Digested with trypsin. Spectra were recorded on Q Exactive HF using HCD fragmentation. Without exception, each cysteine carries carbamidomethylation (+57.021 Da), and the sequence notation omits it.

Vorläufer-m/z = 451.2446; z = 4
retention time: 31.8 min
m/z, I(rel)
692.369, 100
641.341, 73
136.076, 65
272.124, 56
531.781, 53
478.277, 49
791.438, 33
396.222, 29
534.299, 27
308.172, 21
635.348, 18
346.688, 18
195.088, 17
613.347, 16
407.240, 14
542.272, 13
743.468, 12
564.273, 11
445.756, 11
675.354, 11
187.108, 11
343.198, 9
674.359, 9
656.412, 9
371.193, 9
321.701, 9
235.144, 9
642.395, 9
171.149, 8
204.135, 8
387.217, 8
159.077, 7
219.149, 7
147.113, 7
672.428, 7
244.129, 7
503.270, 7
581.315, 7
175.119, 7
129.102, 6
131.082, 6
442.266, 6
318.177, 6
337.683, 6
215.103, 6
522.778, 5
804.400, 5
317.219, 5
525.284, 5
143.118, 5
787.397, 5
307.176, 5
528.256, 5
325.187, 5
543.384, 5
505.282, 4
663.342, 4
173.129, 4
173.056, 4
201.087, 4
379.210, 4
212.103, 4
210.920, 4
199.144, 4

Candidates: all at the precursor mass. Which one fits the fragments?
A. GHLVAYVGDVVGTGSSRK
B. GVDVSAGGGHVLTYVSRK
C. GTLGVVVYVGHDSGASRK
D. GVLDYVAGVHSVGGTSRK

A, peptide GHLVAYVGDVVGTGSSRK. b and y ions that find a matching peak: 18 for A, 4 for B, 2 for C and 4 for D.

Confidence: almost certain
Peak assignments:
692.369,y7
641.341,b6
136.076,Y immonium
272.124,internal-VGD
531.781,y11^2+
478.277,b5
791.438,y8
396.222,y8^2+
534.299,y5
308.172,b3
635.348,y6
346.688,y7^2+
195.088,b2
613.347,a6
407.240,b4
445.756,y9^2+
187.108,internal-DV-CO
674.359,y7-H2O
371.193,internal-VGDV
171.149,internal-VV-CO
387.217,y8-H2O^2+
159.077,internal-GT
147.113,y1
503.270,y10^2+
581.315,y12^2+
129.102,y1-H2O
131.082,internal-GT-CO
318.177,y6^2+
337.683,y7-H2O^2+
215.103,internal-DV
522.778,y11-H2O^2+
663.342,b14^2+
173.056,internal-GD
199.144,internal-VV